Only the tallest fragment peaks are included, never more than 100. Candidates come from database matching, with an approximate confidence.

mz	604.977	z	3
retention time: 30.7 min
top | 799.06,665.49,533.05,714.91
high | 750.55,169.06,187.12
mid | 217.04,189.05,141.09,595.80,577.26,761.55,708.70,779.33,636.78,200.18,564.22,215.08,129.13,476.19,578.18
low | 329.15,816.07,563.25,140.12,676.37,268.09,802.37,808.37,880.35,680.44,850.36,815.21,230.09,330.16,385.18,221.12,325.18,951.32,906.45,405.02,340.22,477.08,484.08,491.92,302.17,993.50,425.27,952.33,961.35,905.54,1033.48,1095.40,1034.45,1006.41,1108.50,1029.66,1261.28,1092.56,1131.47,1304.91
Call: SEPAVGPLRGLGDQSSSR (prob. 99%)
Modified residues: none
Elemental formula: C74H125N25O28
Calculated mass: 1811.9126 Da
Explained intensity: 55%
Bonds covered: 8 of 17
Measured neutral mass: 1811.909 Da
Peaks accounted for:
* 189.05 = a2+
* 217.04 = b2+
* 340.22 = y6++
* 385.18 = b4+
* 484.08 = b5+
* 533.05 = y16+++
* 564.22 = y5+
* 636.78 = y12++
* 665.49 = y13++
* 680.44 = b14-H2O++
* 714.91 = y14++
* 750.55 = y15++
* 799.06 = y16++
* 906.45 = y9+

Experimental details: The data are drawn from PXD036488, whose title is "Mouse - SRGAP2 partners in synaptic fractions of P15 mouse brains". In terms of species, the sample is from Mus musculus. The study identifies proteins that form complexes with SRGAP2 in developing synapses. Recorded for this sample: strain: Swiss; material: brain synaptic membrane fraction; time: postnatal day 15; extract: co-immunoprecipitation, on-bead tryptic digest. Protein digestion was performed with trypsin. Instrument: Orbitrap Fusion (fragmentation by HCD). Fragments were measured at unit resolution, so match them within 0.5 m/z.